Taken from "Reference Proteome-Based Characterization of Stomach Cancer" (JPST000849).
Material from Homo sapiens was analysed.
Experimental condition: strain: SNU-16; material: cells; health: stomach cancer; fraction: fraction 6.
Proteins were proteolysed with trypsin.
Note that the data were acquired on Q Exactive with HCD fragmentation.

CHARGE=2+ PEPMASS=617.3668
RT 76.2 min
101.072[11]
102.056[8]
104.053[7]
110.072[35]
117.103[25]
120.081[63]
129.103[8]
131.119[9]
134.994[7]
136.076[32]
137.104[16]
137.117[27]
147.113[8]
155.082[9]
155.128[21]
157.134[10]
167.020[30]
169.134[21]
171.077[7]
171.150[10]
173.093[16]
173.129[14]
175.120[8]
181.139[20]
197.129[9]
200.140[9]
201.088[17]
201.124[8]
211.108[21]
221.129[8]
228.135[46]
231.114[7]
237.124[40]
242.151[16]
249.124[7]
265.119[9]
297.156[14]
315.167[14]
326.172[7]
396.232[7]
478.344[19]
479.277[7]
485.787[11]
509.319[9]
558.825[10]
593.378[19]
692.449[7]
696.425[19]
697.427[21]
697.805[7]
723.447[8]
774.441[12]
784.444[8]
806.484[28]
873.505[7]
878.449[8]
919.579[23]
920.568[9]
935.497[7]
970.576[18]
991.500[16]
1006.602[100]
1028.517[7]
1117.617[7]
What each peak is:
y1 +R[Label:13C(6)]	181.139
y4 +AII	478.344
y5 +D	593.378
y6 +V	692.449
y7 +N	806.484
y8 +L	919.579
y9 +S	1006.602
b2 +VQ	228.135
b3 +S	315.167
y10-NH3	1117.617
y10-H2O++	558.825
b2-NH3	211.108
b3-H2O	297.156
a2	200.140
Imm-Q	101.072
Call: VQSLNVDAIIR[Label:13C(6)] - high
Mods: a heavy SILAC label on R11; Calculated monoisotopic mass: 1232.7184 Da; Precursor mass error: +0.5 ppm; Matched intensity: 33%; Protein: Pre-mRNA-splicing factor SYF1 (XAB2, Q9HCS7); Residues: 235-245; Measured neutral mass: 1232.719 Da; Residues whose order the peaks leave open: V1-Q2, A8-I10